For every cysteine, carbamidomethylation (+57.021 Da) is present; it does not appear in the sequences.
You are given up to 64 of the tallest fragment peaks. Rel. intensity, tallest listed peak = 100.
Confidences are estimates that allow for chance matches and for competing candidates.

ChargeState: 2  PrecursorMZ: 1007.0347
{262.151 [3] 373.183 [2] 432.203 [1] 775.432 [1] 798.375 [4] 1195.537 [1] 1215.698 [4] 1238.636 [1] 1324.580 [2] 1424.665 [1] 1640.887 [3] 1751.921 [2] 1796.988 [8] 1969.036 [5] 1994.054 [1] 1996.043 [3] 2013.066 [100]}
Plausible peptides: {"TDRPVNDVVIESVVVESR": "90%"}
PTMs: none
Molecular formula: C85H145N25O31
Monoisotopic mass: 2012.0538 Da
Precursor error: +0.5 ppm
Taxon: Streptomyces rimosus
Ions assigned: y2 = 262.151, b3 = 373.183, y7 = 775.432, b7 = 798.375, y11 = 1215.698, b11 = 1238.636, y15 = 1640.887, b16 = 1751.921, y16 = 1796.988, precursor = 2013.066

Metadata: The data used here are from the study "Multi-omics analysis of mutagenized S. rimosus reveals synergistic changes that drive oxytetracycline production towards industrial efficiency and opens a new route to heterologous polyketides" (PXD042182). The sample under study is from Streptomyces rimosus subsp. rimosus. Sample details: material: cells. Proteolytic enzyme: trypsin. Instrument for these spectra: Q Exactive HF. Note that fragments of known charge are reported as if singly charged.